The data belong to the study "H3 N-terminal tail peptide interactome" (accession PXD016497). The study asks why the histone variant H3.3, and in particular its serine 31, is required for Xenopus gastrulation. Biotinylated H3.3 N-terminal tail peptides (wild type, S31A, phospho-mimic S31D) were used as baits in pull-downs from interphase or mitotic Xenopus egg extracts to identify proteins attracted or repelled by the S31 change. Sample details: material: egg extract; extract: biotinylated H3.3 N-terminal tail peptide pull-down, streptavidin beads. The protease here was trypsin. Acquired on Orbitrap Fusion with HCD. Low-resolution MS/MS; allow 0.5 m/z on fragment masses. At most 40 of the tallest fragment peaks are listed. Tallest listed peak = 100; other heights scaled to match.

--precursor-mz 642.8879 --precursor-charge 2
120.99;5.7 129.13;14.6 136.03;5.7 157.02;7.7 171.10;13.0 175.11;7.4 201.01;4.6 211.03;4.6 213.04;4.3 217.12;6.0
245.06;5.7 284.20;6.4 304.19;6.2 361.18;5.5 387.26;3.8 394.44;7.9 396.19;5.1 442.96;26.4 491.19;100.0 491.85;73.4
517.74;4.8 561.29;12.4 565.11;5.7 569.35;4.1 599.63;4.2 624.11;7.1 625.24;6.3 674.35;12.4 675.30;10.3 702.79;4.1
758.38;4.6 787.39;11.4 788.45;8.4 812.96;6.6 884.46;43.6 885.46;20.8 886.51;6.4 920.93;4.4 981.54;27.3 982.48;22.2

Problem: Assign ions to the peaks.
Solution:
491.19: y9++
884.46: y8+
981.54: y9+
442.96: y8++
885.46: y8+ iso1
129.13: a2+
561.29: y5+
674.35: y6+
787.39: y7+
394.44: y7++
175.11: y1+
304.19: b3+
245.06: y2-NH3+
361.18: y3+

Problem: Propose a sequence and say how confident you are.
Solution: VGFPPLLSIVSR [0.99]

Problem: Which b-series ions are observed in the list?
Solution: b3.

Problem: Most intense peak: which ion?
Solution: m/z 491.19, ion y9++, the last 9 residues (PPLLSIVSR), charge 2+.

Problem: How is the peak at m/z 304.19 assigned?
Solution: At m/z 304.19: b3+, corresponding to the first 3 residues (VGF), charge 1+.

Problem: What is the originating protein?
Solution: Gem-associated protein 2 (gemin2, O42260), residues 151 to 162; number of other genes with the same peptide: 3.